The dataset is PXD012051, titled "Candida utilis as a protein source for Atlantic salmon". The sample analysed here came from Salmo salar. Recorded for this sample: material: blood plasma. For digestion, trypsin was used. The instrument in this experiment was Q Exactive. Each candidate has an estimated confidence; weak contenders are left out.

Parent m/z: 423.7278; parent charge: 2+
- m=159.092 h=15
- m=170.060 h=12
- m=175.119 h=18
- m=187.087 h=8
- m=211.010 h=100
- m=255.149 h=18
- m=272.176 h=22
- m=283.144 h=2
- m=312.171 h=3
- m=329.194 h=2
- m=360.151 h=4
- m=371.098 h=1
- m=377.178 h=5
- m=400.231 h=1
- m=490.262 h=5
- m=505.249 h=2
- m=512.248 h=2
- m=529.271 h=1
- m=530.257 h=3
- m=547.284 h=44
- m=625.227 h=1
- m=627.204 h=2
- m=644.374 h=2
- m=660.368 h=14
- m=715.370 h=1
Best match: WLGSVER, very strong, 99%
Modifications: none
Elemental formula: C38H59N11O11
Mass error: +1.8 ppm
Share of listed intensity explained: 43%
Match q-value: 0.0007
Protein's organism: Salmo salar
Measured neutral mass: 845.441 Da
What each peak is:
  159.092 Imm-W
  175.119 y1
  272.176 a2
  329.194 a3
  490.262 y4
  529.271 y5-H2O
  530.257 y5-NH3
  547.284 y5
  660.368 y6